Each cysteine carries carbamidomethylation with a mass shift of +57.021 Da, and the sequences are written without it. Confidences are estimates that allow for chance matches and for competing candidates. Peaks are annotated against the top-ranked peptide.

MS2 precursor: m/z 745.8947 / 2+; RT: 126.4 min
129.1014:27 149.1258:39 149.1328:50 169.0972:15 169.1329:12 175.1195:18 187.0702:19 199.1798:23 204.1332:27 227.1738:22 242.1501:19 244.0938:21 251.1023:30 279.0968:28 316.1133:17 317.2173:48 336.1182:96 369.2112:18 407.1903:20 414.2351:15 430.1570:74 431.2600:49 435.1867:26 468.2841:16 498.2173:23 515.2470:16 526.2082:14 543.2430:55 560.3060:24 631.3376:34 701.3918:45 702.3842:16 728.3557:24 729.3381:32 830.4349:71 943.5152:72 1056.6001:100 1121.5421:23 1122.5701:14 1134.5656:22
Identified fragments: 175.1195 y1 | 701.3918 y7 | 830.4349 y8 | 943.5152 y9 | 1056.6001 y10 | 279.0968 b2 | 336.1182 b3 | 435.1867 b4 | 251.1023 a2 | 407.1903 a4 | 242.1501 int GLA
Top hit: DYGVLLEGS[+27.9949]GLALR - 0.80; or anything else - 0.20
Measured neutral mass: 1489.775 Da

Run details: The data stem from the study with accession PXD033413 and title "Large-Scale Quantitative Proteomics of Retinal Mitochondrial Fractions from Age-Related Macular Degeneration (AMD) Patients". Biological source: Homo sapiens. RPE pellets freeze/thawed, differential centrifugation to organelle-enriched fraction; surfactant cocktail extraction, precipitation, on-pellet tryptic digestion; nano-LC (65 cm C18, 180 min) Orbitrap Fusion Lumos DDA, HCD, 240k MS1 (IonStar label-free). Proteins were cut into peptides with trypsin. Acquisition was done on Orbitrap Fusion Lumos.